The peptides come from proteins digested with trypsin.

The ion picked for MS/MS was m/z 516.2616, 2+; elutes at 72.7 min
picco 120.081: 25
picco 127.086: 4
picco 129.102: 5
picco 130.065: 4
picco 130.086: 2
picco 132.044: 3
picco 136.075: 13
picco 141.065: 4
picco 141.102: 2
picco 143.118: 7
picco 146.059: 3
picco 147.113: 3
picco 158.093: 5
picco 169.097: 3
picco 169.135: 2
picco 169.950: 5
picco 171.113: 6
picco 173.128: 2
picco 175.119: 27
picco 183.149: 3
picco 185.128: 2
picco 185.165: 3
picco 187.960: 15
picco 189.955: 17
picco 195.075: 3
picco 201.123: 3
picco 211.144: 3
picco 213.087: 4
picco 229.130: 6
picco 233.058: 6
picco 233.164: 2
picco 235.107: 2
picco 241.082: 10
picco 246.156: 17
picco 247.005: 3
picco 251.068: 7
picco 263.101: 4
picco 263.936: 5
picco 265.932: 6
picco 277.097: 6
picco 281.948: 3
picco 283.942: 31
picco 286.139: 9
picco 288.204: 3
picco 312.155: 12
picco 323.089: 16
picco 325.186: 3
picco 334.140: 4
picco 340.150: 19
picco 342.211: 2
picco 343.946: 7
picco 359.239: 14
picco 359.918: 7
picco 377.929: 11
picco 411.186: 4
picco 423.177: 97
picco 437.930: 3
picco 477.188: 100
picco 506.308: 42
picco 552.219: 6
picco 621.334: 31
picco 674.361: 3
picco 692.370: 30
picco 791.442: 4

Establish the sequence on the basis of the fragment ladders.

The precursor, m/z 516.2616 with charge state 2+, has neutral mass 1030.509 Da.

y series, C-terminal residue first, counted from water plus a proton (19.018):
y1 175.119: +156.101 = R
y2 246.156: +71.037 = A
y3 359.239: +113.083 = L/I
y4 506.308: +147.069 = F
y5 621.334: +115.026 = D
y6 692.370: +71.036 = A
y7 791.442: +99.072 = V
Last y ion to MH+: 240.07 = tentatively C + H, order unknown

The b ladder begins at 1.007 (a proton) and is read from the N-terminus:
b2 241.082: +240.075 = tentatively C + H, order unknown
b3 340.150: +99.068 = V
b4 411.186: +71.036 = A

The steps fix (240.075 Da)VADFLAR, where a mass stands for residues that they leave open. L = Leu or Ile.

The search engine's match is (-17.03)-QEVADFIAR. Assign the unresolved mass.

(-17.03)-QE weighs 240.075, for the gap of 240.075.
Whole peptide: calculated 1030.508 Da, measured 1030.509.

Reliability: secure, 99%
Annotation: y4+ = 506.308; y5+ = 621.334; y6+ = 692.370; y1+ = 175.119; imm. F = 120.081; b3+ = 340.150; y2+ = 246.156; y3+ = 359.239; a3+ = 312.155; b2+ = 241.082; int(VAD) = 286.139; y2-NH3+ = 229.130; y1-NH3+ = 158.093; b4+ = 411.186; int(ADF) = 334.140; y7+ = 791.442; a2+ = 213.087; y6-H2O+ = 674.361; y3-NH3+ = 342.211